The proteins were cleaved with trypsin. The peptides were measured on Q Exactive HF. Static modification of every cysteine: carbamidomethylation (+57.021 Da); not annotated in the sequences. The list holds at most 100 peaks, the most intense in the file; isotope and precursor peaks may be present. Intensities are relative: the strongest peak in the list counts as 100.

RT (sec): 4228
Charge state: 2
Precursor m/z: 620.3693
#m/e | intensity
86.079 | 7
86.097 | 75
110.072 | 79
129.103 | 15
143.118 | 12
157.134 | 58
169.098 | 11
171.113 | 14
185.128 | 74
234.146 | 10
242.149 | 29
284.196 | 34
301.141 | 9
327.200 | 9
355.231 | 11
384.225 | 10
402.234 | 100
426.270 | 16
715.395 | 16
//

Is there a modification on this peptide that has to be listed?
No.

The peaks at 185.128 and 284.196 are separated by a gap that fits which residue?
The gap is 99.068, which matches valine (V), residue mass 99.068.

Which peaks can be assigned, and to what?
immonium L/I: 86.097
y1-H2O: 129.103
internal VA-CO: 143.118
a2: 157.134
internal PA: 169.098
internal VA: 171.113
b2: 185.128
y2: 234.146
internal VAA: 242.149
b3: 284.196
b4: 355.231
y4-H2O: 384.225
y4: 402.234
b5: 426.270
y7: 715.395

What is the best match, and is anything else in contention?
ALVAAVLAEPASK
Reliability: confident

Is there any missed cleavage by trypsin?
Missed sites: 0.

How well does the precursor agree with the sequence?
The mass error is +0.5 ppm, as the calculated m/z is 620.3690.

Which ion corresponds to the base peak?
The ion y4 gives the peak at m/z 402.234; it corresponds to the last 4 residues (PASK), charge 1+.